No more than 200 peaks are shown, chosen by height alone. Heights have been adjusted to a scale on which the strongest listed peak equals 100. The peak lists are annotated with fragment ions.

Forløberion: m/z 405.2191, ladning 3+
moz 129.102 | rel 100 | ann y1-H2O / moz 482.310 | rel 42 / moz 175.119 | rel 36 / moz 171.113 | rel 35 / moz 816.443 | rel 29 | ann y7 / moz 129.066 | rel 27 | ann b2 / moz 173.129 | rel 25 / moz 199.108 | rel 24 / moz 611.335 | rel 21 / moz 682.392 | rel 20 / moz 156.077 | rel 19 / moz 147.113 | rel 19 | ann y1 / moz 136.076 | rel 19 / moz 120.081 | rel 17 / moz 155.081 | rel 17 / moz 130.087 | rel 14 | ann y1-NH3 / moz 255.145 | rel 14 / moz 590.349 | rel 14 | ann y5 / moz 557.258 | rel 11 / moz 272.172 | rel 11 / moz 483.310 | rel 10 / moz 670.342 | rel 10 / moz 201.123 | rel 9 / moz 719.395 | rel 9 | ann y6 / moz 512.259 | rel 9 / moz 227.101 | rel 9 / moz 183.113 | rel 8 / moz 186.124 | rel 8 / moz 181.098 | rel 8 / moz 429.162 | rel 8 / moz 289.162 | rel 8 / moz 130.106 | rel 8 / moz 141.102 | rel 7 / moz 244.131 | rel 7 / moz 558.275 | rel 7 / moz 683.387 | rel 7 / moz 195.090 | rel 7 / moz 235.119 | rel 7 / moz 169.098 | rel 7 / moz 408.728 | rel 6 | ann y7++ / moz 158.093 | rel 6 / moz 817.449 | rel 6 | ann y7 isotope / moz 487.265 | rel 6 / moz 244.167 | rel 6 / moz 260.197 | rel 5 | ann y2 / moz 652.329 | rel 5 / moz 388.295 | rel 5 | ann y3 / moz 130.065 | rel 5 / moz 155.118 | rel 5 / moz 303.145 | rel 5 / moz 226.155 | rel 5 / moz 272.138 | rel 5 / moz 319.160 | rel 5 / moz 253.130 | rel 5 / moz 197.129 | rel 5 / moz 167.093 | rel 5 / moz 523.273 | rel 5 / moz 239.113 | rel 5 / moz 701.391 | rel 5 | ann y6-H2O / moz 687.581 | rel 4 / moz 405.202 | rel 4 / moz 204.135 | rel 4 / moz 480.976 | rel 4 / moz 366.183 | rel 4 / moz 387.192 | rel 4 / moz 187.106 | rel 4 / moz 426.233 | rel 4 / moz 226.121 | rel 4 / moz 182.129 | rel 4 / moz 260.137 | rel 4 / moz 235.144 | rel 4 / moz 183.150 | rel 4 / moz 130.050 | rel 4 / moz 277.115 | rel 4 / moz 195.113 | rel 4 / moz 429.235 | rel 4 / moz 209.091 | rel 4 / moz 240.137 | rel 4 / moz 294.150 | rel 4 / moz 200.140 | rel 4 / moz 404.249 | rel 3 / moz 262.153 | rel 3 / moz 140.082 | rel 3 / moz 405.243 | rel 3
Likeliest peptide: AGAPTPESDKLK (very high, 99%)
Precursor error: +0.4 ppm
Share of listed intensity explained: 28%
Bond coverage: 7 of 11
Order not fixed by the main ion series: A1-G2, A3-T5, S8-D9

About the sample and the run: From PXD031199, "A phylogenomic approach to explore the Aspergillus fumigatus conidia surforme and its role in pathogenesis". Sample conditions: material: conidial surface peptides (trypsin shaving); medium: potato dextrose agar. The protease used was trypsin. Spectrometer: Q Exactive HF.